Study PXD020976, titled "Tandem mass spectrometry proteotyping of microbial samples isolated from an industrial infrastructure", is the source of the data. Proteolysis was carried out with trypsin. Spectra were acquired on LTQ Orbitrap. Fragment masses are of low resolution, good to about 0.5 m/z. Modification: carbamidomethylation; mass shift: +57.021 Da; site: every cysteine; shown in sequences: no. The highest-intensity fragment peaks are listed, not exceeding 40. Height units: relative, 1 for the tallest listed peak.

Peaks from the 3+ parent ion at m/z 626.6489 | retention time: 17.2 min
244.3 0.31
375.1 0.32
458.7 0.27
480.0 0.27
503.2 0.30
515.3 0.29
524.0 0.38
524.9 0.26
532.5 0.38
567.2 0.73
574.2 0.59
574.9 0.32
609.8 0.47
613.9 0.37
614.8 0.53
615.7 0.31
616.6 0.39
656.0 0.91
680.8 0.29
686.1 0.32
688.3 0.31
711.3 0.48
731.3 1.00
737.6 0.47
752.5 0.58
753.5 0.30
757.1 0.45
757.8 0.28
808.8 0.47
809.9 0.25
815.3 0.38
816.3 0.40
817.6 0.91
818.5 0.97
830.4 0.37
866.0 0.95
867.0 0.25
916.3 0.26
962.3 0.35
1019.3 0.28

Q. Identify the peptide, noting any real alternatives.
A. IKSDLEEFGQVEQMPK
How sure: high, 99%
Also possible: none

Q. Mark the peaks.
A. y3 375.1, y8 2+ 458.7, y4 503.2, y9 2+ 532.5, b10 2+ 574.2, b6 686.1, b12 2+ 688.3, y6 731.3, b13 2+ 752.5, b7 815.3, b14 2+ 817.6, y8 916.3, b9 1019.3

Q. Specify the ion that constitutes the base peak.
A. The ion observed at m/z 731.3 is y6. It represents the last 6 residues (VEQMPK), charge 1+.

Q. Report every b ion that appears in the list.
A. b6, b7, b9, b10, b12, b13 and b14.